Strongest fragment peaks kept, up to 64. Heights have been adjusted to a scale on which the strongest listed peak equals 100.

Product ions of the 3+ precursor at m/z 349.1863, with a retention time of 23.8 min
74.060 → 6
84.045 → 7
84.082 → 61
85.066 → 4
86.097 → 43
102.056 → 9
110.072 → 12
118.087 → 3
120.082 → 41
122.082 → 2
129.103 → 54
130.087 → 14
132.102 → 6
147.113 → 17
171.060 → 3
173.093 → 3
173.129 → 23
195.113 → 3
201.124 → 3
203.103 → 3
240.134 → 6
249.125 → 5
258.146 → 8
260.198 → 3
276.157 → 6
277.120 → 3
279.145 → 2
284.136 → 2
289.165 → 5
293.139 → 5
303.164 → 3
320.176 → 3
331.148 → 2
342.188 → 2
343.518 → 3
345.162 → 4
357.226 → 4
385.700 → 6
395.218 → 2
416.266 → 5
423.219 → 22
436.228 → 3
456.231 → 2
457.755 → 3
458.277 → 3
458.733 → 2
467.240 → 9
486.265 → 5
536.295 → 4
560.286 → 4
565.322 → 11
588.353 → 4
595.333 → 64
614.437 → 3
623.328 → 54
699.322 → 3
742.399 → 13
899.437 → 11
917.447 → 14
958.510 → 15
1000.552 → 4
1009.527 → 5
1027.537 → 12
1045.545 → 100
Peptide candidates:
1) SLREHFEK 0.99
Elemental formula: C46H72N14O14
Intensity explained: 79%
Backbone bonds with an ion: 7 of 7
Protein: Heterogeneous nuclear ribonucleoprotein A3 (HNRNPA3, P51991)
Location: 50-57
Species: Homo sapiens
Observed mass: 1044.537 Da
Peak identities: precursor = 1045.545 | a5 = 595.333 | immonium K-NH3 = 84.082 | y1-H2O = 129.103 | b5 = 623.328 | immonium L/I = 86.097 | immonium F = 120.082 | a2 = 173.129 | y3 = 423.219 | y1 = 147.113 | y7 = 958.510 | y1-NH3 = 130.087 | immonium H = 110.072 | b7 = 899.437 | immonium E = 102.056 | y2-H2O = 258.146 | immonium E-H2O = 84.045 | y2 = 276.157 | b6++ = 385.700 | y1++ = 74.060 | b4 = 486.265 | b3 = 357.226 | LREH internal = 536.295 | y4 = 560.286 | y5++ = 345.162 | y7+++ = 320.176 | b5-H2O++ = 303.164 | b2 = 201.124

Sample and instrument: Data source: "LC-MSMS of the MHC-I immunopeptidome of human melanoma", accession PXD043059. Material from Homo sapiens was analysed. Experimental condition: extract: MHC class I immunoprecipitated peptides. These peptides were analyzed without prior protease digestion. Measurements were performed with orbitrap as the instrument.